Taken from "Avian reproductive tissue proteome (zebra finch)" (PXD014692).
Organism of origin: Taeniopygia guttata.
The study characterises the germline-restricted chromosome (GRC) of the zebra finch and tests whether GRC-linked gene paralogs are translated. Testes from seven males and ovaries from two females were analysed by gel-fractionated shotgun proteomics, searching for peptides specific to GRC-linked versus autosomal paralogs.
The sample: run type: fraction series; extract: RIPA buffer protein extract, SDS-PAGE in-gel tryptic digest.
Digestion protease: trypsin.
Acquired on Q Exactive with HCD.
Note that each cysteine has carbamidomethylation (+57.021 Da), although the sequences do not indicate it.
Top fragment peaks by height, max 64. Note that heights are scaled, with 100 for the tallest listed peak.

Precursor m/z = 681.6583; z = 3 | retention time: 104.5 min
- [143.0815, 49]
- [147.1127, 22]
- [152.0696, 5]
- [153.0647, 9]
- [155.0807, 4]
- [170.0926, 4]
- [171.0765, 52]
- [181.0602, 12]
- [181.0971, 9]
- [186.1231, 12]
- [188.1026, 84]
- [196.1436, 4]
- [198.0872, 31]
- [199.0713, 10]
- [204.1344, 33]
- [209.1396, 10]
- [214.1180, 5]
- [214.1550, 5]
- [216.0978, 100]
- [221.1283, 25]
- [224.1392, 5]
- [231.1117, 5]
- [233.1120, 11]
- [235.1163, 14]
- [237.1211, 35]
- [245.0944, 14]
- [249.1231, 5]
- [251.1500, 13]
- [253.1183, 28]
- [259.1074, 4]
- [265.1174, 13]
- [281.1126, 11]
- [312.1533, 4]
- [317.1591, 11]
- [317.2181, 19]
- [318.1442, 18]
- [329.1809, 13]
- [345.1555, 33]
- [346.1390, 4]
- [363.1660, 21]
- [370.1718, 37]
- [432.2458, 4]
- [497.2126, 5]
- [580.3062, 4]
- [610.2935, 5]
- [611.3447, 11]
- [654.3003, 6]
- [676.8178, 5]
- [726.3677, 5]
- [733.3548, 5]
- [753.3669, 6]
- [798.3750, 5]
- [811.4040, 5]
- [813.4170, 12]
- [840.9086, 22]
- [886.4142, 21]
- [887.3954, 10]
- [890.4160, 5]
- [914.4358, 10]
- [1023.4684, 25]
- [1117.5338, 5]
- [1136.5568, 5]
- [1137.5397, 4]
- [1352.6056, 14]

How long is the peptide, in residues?
17 residues.

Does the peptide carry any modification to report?
No.

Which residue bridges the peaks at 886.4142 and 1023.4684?
Between the peaks lies a gap of 137.0542, matching histidine (H), for which the residue mass is 137.0589.

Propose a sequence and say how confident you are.
  NTFSQLSELHCDKLHVD	99%

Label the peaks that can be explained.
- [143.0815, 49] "unknown"
- [147.1127, 22] "unknown"
- [152.0696, 5] "unknown"
- [153.0647, 9] "unknown"
- [155.0807, 4] "unknown"
- [170.0926, 4] "unknown"
- [171.0765, 52] "unknown"
- [181.0602, 12] "unknown"
- [181.0971, 9] "unknown"
- [186.1231, 12] "unknown"
- [188.1026, 84] "a2"
- [196.1436, 4] "unknown"
- [198.0872, 31] "b2-H2O"
- [199.0713, 10] "b2-NH3"
- [204.1344, 33] "unknown"
- [209.1396, 10] "unknown"
- [214.1180, 5] "unknown"
- [214.1550, 5] "unknown"
- [216.0978, 100] "b2"
- [221.1283, 25] "internal TF-CO"
- [224.1392, 5] "unknown"
- [231.1117, 5] "internal TF-H2O"
- [233.1120, 11] "y2"
- [235.1163, 14] "unknown"
- [237.1211, 35] "unknown"
- [245.0944, 14] "unknown"
- [249.1231, 5] "internal TF"
- [251.1500, 13] "internal LH"
- [253.1183, 28] "unknown"
- [259.1074, 4] "unknown"
- [265.1174, 13] "unknown"
- [281.1126, 11] "unknown"
- [312.1533, 4] "unknown"
- [317.1591, 11] "unknown"
- [317.2181, 19] "unknown"
- [318.1442, 18] "unknown"
- [329.1809, 13] "internal SQL"
- [345.1555, 33] "b3-H2O"
- [346.1390, 4] "b3-NH3"
- [363.1660, 21] "b3"
- [370.1718, 37] "y3"
- [432.2458, 4] "unknown"
- [497.2126, 5] "unknown"
- [580.3062, 4] "unknown"
- [610.2935, 5] "unknown"
- [611.3447, 11] "y5"
- [654.3003, 6] "unknown"
- [676.8178, 5] "y11 2+"
- [726.3677, 5] "y6"
- [733.3548, 5] "y12 2+"
- [753.3669, 6] "unknown"
- [798.3750, 5] "unknown"
- [811.4040, 5] "unknown"
- [813.4170, 12] "unknown"
- [840.9086, 22] "y14 2+"
- [886.4142, 21] "y7"
- [887.3954, 10] "unknown"
- [890.4160, 5] "unknown"
- [914.4358, 10] "y15 2+"
- [1023.4684, 25] "y8"
- [1117.5338, 5] "unknown"
- [1136.5568, 5] "y9"
- [1137.5397, 4] "unknown"
- [1352.6056, 14] "y11"